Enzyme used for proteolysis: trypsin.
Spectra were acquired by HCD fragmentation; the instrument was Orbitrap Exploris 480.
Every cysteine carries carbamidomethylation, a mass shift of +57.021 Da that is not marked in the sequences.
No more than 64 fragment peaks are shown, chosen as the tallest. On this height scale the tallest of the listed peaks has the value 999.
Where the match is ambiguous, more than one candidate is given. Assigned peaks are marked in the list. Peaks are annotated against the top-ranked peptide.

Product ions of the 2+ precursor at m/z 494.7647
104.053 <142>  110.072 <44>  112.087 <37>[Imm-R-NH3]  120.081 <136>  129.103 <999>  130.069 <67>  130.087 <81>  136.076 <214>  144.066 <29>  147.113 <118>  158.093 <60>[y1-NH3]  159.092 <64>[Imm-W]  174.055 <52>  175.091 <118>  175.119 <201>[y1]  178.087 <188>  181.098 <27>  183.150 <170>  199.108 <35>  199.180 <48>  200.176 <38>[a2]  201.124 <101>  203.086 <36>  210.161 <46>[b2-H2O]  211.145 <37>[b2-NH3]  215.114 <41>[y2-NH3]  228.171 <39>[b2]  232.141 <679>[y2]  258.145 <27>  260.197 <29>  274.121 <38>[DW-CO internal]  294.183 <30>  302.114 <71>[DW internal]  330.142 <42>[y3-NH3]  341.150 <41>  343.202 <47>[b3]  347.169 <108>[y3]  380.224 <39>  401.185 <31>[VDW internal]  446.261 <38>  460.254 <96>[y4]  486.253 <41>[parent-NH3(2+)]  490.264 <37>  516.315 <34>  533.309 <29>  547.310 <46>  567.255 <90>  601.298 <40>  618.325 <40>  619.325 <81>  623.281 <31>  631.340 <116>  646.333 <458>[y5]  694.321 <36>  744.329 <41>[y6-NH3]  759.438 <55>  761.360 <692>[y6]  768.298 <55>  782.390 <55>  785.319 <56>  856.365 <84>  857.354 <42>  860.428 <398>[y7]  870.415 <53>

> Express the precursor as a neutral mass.
987.515 Da, obtained as 2 × (m/z − 1.00728).

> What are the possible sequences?
1) KVDWLDGR [99%]

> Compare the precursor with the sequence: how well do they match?
By calculation the m/z is 494.7642, which means an error of +1.1 ppm.

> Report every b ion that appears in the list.
b2 and b3.